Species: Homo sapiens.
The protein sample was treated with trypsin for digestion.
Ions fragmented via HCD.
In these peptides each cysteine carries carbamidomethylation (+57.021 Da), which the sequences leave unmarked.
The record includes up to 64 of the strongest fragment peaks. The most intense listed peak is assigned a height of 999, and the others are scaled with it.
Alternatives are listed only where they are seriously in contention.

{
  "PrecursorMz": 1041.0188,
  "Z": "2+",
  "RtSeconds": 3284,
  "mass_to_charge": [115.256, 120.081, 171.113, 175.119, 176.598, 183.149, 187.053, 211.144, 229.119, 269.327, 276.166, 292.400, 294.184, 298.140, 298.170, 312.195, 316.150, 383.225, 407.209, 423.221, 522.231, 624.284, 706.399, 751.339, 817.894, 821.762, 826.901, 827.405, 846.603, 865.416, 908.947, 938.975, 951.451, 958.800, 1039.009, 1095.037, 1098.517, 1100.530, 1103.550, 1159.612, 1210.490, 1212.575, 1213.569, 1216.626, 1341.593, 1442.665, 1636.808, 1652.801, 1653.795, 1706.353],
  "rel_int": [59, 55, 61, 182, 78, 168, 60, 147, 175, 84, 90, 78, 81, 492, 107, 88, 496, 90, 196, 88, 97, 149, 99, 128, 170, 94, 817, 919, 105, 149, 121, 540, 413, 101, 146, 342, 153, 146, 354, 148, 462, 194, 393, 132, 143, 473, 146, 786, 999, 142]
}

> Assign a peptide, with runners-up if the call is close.
#1 IDSLPLTENFSLQTDMTR (firm)

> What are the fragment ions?
| m/z | ion |
|---|---|
| 120.081 | immonium F |
| 175.119 | y1 |
| 183.149 | internal LP-28 |
| 211.144 | internal LP |
| 229.119 | b2 |
| 276.166 | y2 |
| 298.140 | b3-18 |
| 316.150 | b3 |
| 407.209 | y3 |
| 522.231 | y4 |
| 751.339 | y6 |
| 817.894 | y14-18(2+) |
| 826.901 | y14(2+) |
| 827.405 | y14(2+) M+1 |
| 951.451 | y8 |
| 1098.517 | y9 |
| 1212.575 | y10 |
| 1341.593 | y11 |
| 1442.665 | y12 |
| 1652.801 | y14 |
| 1653.795 | y14 M+1 |

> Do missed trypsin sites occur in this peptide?
No.

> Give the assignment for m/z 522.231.
m/z 522.231 represents y4, namely the last 4 residues (DMTR), charge 1+.

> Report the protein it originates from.
Adenomatous polyposis coli protein (APC, P25054), residues 169 to 186.